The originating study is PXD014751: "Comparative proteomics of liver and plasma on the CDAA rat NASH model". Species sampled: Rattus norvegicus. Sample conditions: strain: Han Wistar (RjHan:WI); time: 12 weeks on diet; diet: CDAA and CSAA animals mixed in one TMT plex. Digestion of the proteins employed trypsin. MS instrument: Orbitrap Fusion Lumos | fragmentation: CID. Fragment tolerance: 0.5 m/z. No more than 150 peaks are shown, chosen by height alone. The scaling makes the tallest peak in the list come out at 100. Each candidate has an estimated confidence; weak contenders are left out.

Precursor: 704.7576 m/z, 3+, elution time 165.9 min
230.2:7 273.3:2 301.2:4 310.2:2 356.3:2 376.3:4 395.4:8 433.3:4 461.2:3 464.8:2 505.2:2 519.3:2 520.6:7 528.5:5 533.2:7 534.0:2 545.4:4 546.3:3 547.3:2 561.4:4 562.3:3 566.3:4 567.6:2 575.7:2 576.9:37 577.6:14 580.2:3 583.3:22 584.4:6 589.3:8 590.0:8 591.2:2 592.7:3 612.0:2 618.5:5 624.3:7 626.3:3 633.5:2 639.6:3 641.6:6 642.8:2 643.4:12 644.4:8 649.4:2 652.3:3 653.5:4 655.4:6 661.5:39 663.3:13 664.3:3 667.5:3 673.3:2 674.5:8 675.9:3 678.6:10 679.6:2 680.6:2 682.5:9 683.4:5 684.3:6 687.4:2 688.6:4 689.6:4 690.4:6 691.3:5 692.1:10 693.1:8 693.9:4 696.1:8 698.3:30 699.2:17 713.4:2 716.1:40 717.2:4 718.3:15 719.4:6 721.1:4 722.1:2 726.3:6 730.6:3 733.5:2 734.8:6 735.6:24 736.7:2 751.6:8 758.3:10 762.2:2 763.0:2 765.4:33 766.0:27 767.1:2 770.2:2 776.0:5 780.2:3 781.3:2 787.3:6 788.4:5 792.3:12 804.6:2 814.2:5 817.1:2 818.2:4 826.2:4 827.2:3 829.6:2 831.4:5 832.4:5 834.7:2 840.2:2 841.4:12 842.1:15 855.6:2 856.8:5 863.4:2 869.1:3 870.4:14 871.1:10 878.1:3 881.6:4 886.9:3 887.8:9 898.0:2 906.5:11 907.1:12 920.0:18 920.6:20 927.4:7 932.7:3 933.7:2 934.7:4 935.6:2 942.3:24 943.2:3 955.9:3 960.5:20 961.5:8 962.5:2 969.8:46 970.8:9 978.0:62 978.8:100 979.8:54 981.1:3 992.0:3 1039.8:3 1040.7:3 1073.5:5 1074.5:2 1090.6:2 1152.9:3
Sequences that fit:
#1 [+229.1629]-AC[+57.0215]QELELK[+229.1629]VPLVVR: 0.99
Molecular formula: C89[13C]8H168N22[15N]2O25S
Theoretical neutral mass: 2111.2542 Da
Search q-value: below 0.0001
From protein: Succinate--CoA ligase [GDP-forming] subunit beta, mitochondrial (Suclg2, A0A8I6AHY6)
Position in protein: 389-402
Taxon: Rattus norvegicus
Precursor neutral mass: 2111.251 Da
Assignments:
| m/z | ion |
|---|---|
| 969.8 | b13^2 |
| 716.1 | b8^2 |
| 576.9 | y8^2 |
| 765.4 | b9^2 |
| 698.3 | y10^2 |
| 583.3 | y5 |
| 960.5 | b6 |
| 920.0 | b12^2 |
| 718.3 | b4 |
| 870.4 | b11^2 |
| 906.5 | y13^2 |
| 682.5 | y6 |
| 961.5 | b6+i |
| 589.3 | b3 |
| 584.4 | y5+i |
| 719.4 | b4+i |
| 831.4 | b5 |
| 683.4 | y6+i |
| 1073.5 | b7 |
| 301.2 | b1 |
| 461.2 | b2 |
| 1039.8 | y7 |
| 1040.7 | y7+i |
| 1152.9 | y8 |
| 1074.5 | b7+i |